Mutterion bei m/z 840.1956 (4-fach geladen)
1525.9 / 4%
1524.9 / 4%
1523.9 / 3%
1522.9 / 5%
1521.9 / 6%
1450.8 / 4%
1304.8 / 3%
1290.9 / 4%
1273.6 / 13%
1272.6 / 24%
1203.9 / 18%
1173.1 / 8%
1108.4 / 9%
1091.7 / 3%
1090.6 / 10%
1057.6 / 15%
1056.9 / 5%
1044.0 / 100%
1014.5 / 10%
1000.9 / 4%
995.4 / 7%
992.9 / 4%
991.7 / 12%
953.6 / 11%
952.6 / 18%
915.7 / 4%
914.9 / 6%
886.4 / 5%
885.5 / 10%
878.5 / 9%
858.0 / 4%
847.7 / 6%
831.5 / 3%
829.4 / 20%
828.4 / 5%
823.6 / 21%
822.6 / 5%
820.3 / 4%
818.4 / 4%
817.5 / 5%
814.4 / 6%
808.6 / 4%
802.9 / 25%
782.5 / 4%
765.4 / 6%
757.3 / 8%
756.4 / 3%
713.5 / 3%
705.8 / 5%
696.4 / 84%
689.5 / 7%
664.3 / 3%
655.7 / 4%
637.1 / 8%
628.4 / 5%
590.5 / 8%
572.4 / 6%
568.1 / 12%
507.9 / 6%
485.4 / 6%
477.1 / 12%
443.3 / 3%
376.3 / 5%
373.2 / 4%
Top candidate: (tmt)-DGPEEGAEEEPPQVLEIK(tmt)PPPSAVTQR
Match probability: 0.90
Formula: C141[13C]8H239N35[15N]2O50; Matched intensity: 55%
Peak assignments:
| m/z | ion |
|---|---|
| 477.1 | y9++ |
| 485.4 | y4-H2O |
| 628.4 | b4 |
| 637.1 | b10++ |
| 696.4 | y17+++ |
| 814.4 | b6 |
| 847.7 | b14++ |
| 885.5 | b7 |
| 886.4 | b7 13C |
| 952.6 | y9 |
| 953.6 | y9 13C |
| 995.4 | y16++ |
| 1014.5 | b8 |
| 1044.0 | y17++ |
| 1108.4 | y18++ |
| 1173.1 | y19++ |
| 1203.9 | b18++ |
| 1272.6 | b10 |
| 1273.6 | b10 13C |

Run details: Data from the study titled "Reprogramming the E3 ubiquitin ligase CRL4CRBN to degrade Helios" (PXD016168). Organism of origin: Homo sapiens. Recorded for this sample: run type: fraction series; strain: Jurkat; material: cells; health: T-cell acute lymphoblastic leukemia cell line; time: 4 hours; tmt channels: vehicle (DMSO) x3, ALV1 1 µM, ALV2 1 µM; fraction: 12. The sample was digested using trypsin. The instrument in this experiment was Orbitrap Fusion Lumos; ions were fragmented by CID. Low-resolution MS/MS; allow 0.5 m/z on fragment masses.